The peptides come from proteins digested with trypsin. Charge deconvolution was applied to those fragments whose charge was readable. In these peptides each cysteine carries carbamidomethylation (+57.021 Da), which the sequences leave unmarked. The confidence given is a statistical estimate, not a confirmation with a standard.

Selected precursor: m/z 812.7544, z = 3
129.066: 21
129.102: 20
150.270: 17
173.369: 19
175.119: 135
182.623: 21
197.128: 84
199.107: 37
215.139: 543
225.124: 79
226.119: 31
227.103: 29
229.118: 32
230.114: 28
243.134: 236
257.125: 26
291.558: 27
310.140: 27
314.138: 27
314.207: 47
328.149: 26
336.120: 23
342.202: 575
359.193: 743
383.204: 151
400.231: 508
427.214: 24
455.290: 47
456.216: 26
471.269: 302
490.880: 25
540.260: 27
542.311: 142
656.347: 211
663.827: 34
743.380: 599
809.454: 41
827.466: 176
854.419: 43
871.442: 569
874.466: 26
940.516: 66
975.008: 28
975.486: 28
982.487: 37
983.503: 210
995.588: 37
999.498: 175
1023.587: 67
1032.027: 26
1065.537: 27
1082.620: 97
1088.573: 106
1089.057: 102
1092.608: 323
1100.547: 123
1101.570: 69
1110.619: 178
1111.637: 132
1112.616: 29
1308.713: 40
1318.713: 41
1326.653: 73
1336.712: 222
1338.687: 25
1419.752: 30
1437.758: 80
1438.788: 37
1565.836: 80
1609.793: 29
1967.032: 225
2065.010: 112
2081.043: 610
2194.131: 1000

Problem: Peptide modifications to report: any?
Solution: No modification to report.

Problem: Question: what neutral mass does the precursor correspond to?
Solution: The m/z less the proton mass (1.00728), all multiplied by 3, is 2435.241 Da.

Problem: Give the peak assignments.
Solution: y(20) = 2194.13; y(19) = 2081.04; y(7) = 743.38; ILD internal = 342.20; y(8) = 871.44; a(2) = 215.14; y(3) = 400.23; b(10)-H2O = 1092.61; y(4) = 471.27; b(2) = 243.13; b(12) = 1336.71; y(6) = 656.35; b(18) 2+ = 983.50; b(10) = 1110.62; b(7) = 827.47; y(9) = 999.50; y(3)-NH3 = 383.20; y(5) = 542.31; y(1) = 175.12; y(10) = 1100.55; y(20)-H2O 2+ = 1088.57; y(20)-NH3 2+ = 1089.06; a(10) = 1082.62; PV internal = 197.13; b(14) = 1565.84; b(13) = 1437.76; b(2)-H2O = 225.12; y(12) = 1326.65; b(9) = 1023.59; y(8)-NH3 = 854.42; b(7)-H2O = 809.45; b(12)-H2O = 1318.71; a(12) = 1308.71; a(9) = 995.59; PE-CO internal = 199.11; y(12) 2+ = 663.83; LD internal = 229.12; PQ internal = 226.12; b(13)-H2O = 1419.75; PE internal = 227.10; y(15) = 1609.79; y(18)-NH3 2+ = 975.01; TQ internal = 230.11; PET-H2O internal = 310.14; SPE internal = 314.14; y(19)-H2O 2+ = 1032.03; QQ internal = 257.13; PET internal = 328.15; y(8)-H2O 2+ = 427.21

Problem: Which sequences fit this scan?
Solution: EILDSLRPVSPETQQSNAAPQR
Certainty: very strong, 99%
Lower-ranked matches: none

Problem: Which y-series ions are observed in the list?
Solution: y1, y3, y4, y5, y6, y7, y8, y9, y10, y12, y15, y19 and y20.

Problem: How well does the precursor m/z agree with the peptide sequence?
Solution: m/z calculated: 812.7541. Resulting error: +0.4 ppm.